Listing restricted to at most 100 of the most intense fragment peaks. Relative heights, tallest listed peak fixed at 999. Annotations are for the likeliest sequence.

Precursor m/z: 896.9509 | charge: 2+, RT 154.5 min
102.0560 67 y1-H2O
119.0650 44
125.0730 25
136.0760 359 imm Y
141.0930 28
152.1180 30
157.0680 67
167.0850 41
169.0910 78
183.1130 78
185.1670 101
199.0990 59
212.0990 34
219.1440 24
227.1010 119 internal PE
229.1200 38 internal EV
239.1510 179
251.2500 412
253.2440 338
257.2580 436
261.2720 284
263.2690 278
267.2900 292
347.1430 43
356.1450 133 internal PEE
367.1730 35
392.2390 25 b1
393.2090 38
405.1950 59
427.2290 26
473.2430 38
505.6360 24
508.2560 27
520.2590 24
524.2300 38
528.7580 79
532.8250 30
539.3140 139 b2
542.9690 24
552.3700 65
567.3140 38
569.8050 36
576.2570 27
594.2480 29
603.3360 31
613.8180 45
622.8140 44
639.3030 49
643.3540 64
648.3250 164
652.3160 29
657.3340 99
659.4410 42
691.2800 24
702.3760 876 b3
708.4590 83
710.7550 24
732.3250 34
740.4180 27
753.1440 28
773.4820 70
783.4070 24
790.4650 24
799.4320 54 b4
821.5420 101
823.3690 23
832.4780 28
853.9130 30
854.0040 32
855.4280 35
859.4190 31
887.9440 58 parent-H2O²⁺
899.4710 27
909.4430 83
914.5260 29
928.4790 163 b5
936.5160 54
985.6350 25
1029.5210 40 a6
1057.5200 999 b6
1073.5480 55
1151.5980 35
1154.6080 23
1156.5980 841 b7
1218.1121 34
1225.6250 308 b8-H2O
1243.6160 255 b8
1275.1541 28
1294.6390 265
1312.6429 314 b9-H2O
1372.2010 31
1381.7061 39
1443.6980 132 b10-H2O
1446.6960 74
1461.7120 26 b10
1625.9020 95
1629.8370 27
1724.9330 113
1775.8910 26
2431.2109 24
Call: (+304.21)-SFYPEEVSSMVLT
Reliability: very strong
Modified residues: a TMTpro tag on the N-terminus
Theoretical neutral mass: 1791.8925 Da
Share of listed intensity explained: 46%
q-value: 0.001
Measured neutral mass: 1791.887 Da
Order not shown by the fragments: S9-M10, V11-T13

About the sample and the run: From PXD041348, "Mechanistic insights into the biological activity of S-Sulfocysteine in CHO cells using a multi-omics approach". The sample under study is from Cricetulus griseus. Sample conditions: run type: fraction series; strain: CHO-K1 GS; material: cells; extract: tryptic peptides, high pH reversed-phase fraction; fraction: fraction 2. Proteins were digested with trypsin. Which instrument? timsTOF Pro.